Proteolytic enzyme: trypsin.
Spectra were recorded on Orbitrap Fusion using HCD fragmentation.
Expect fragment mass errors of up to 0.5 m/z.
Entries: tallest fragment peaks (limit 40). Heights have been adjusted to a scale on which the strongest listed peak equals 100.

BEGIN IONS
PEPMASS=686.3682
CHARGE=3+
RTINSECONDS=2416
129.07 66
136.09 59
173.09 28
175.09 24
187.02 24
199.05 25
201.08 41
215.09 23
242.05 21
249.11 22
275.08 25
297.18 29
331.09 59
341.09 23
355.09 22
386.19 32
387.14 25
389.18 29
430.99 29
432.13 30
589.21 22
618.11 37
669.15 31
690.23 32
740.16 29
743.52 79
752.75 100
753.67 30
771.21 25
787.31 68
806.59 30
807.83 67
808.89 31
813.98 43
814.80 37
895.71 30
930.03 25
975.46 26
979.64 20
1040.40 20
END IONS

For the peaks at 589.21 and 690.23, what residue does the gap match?
Peak-to-peak difference 101.02; matches threonine (T), residue mass 101.05.

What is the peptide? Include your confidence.
VTNAVSPAKDVDGLTSINAGK [99%]

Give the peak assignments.
129.07 -> y1-H2O, 173.09 -> a2, 187.02 -> y2-NH3, 201.08 -> b2, 275.08 -> y3, 297.18 -> b3-H2O, 386.19 -> b4, 389.18 -> y4, 430.99 -> y9(2+), 589.21 -> y6, 690.23 -> y7, 743.52 -> y15(2+), 787.31 -> y16(2+), 975.46 -> y10, 979.64 -> y20(2+)

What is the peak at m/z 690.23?
For m/z 690.23, the assignment is y7: the last 7 residues (TSINAGK), charge 1+.

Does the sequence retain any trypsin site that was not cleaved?
Missed after K9; count 1.

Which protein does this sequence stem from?
C-1-tetrahydrofolate synthase, cytoplasmic (mthfd1.L, Q7ZXF4), residues 113 to 133.